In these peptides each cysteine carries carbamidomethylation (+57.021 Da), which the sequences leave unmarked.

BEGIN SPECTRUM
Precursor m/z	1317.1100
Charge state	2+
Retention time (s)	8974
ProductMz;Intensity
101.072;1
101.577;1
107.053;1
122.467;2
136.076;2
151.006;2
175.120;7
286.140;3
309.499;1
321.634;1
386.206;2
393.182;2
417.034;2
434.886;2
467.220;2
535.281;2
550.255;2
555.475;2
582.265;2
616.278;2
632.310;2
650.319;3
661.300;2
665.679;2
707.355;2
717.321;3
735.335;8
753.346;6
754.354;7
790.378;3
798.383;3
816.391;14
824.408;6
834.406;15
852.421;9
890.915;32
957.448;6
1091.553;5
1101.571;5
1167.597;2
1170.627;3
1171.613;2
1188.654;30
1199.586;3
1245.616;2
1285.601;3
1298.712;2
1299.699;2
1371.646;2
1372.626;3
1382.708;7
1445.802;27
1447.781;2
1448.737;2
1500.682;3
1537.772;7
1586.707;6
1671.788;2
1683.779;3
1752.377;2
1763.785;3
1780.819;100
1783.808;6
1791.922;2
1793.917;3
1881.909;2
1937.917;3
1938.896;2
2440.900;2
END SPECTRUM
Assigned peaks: immonium Q = 101.07, immonium Y = 136.08, y1 = 175.12, b3-H2O = 286.14, int TQGV = 386.21, int YTQ = 393.18, b4 = 467.22, y5 = 535.28, b5-H2O = 550.26, b7-H2O = 735.34, b7 = 753.35, b7 13C = 754.35, b8-H2O = 834.41, b8 = 852.42, y16 2+ = 890.92, y8 = 957.45, y10 = 1199.59, y12 = 1371.65, y14 = 1586.71, y15 = 1683.78, y16-NH3 = 1763.79, y16 = 1780.82
Assignment: TTTYTQGVPPSQGDLEYQMSTTAR at M+1
Estimated probability: 90%
Close rivals: none
Molecular formula: C111H174N30O42S | Share of listed intensity explained: 54% | Species: Homo sapiens | Observed mass: 2632.205 Da (M+1 peak) | Residues whose order the peaks leave open: T1-Y4, T5-G7, S11-Q12, G13-D14, L15-E16, Y17-M19, S20-A23

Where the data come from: The sample comes from Homo sapiens. Conditions of this sample: material: cell line. Proteolytic enzyme: trypsin. MS/MS fragmentation: HCD.